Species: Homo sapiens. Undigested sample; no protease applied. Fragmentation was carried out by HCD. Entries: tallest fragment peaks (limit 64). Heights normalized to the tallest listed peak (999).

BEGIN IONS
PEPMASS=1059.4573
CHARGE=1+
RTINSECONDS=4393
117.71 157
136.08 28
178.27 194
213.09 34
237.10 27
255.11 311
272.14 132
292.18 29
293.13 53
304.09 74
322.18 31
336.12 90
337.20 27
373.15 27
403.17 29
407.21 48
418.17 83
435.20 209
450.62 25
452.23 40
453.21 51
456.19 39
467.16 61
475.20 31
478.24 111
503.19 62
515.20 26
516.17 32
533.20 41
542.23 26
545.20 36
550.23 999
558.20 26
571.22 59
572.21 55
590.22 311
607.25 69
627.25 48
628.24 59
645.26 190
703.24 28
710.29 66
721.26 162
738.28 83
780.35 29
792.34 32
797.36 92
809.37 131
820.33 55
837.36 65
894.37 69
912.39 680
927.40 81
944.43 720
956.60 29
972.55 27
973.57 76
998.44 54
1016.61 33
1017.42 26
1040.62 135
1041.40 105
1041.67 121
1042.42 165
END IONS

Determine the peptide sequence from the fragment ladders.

Precursor m/z = 1059.4573, charge = 1+, neutral mass = 1058.450 Da.

Beginning at water plus a proton (19.018), read the y ions from the C-terminus:
y? 322.18: +303.16 = tentatively F + R, order unknown
y? 453.21: +131.03 = M
y? 944.43: +491.22 = a gap that this step does not resolve
MH+ minus the last y ion: 115.03 = D

b ions, from the N-terminus, starting at a proton (1.007):
b2 272.14: +271.13 = tentatively D + R, order unknown
b3 435.20: +163.06 = Y
b4 550.23: +115.03 = D
b5 607.25: +57.02 = G
b6 738.28: +131.03 = M
b7 837.36: +99.08 = V
b8 894.37: +57.01 = G
Between the last b ion and the whole peptide (MH+ - H2O): 147.08 = F

Between the cleavages of b 272.14 and y 944.43, by the precursor mass: 156.11 = R

For the matched peptide, DRYDGMVGF, the calculated mass is 1058.449 Da.

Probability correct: 0.99
Peak annotations: Imm-Y at 136.08, b2 at 272.14, int DGM at 304.09, y3 at 322.18, int YDG at 336.12, int DGMV at 403.17, a3 at 407.21, b3 at 435.20, y4 at 453.21, int YDGM at 467.16, b4-NH3 at 533.20, b4 at 550.23, b5-NH3 at 590.22, b5 at 607.25, a6 at 710.29, b6-NH3 at 721.26, b6 at 738.28, a7 at 809.37, b7-NH3 at 820.33, b7 at 837.36, b8 at 894.37, y8-NH3 at 927.40, y8 at 944.43, prec-NH3 at 1042.42